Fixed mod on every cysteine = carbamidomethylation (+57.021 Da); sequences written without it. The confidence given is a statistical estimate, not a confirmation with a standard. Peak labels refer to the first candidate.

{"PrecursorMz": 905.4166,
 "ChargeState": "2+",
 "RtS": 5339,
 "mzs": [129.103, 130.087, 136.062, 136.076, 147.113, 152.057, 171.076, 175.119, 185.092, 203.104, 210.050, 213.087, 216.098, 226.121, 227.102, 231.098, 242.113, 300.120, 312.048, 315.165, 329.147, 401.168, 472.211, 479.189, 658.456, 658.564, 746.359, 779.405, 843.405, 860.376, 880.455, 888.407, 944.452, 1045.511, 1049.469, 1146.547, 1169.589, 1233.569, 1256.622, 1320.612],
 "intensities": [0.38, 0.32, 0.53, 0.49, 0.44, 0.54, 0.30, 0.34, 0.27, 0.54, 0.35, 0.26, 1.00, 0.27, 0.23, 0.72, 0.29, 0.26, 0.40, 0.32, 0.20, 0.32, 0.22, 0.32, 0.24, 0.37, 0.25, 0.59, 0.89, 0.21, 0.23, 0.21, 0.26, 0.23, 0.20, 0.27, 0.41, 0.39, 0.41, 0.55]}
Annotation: y1 (147.113); y6 (746.359); y7 (843.405); y8 (944.452); y9 (1045.511); y10 (1146.547); y11 (1233.569); y12 (1320.612); b2 (231.098); y1-H2O (129.103); y1-NH3 (130.087); y7-CH4SO (779.405); y8-CH4SO (880.455); y11-CH4SO (1169.589); y12-CH4SO (1256.622); b2-H2O (213.087); b3-H2O (300.120); b4-H2O (401.168); b5-H2O (472.211); a2 (203.104)
Proposed sequence: TESTASSTTTPSFM(+15.99)FAK 99%
Intensity explained: 53%; Protein match: Nuclear Pore complex Protein (npp-9, Q86G90); Neutral mass: 1808.819 Da

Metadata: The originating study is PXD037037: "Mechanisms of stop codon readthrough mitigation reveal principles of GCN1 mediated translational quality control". Organisms in this study: Caenorhabditis elegans and Homo sapiens. The digesting enzyme was trypsin. Acquired on Q Exactive HF with HCD.